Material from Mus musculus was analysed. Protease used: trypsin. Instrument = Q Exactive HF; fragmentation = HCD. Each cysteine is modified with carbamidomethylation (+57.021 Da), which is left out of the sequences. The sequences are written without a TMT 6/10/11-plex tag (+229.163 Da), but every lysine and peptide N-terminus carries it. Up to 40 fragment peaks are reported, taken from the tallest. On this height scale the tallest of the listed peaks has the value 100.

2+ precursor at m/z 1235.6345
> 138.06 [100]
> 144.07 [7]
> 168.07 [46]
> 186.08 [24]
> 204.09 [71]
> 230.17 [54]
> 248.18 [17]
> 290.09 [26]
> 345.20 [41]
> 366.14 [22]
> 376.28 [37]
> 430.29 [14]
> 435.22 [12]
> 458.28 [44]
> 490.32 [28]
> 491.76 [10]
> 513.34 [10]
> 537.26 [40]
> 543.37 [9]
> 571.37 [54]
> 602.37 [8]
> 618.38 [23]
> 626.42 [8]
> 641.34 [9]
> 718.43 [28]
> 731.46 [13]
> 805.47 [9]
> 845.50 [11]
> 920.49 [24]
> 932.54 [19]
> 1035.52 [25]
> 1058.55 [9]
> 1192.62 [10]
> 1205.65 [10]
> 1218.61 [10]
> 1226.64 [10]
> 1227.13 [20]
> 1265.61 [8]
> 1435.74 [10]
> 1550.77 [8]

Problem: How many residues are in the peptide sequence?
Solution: 17 residues in total.

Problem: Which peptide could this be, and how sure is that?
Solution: DLLFSDDTECLSNLQNK (almost certain, 99%)

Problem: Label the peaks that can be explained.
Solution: [(230.17, "intact tag"), (345.20, "b1"), (376.28, "y1"), (430.29, "a2"), (458.28, "b2"), (490.32, "y2"), (543.37, "a3"), (571.37, "b3"), (618.38, "y3"), (718.43, "b4"), (731.46, "y4"), (805.47, "b5"), (845.50, "y5"), (920.49, "b6"), (932.54, "y6"), (1035.52, "b7"), (1205.65, "y8"), (1226.64, "parent-H2O++"), (1227.13, "parent-NH3++"), (1265.61, "b9"), (1435.74, "y10"), (1550.77, "y11")]

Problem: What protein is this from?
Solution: Inhibitor of carbonic anhydrase (Inhca, Q9DBD0), residues 649 to 665.

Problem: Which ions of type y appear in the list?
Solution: y1, y2, y3, y4, y5, y6, y8, y10 and y11.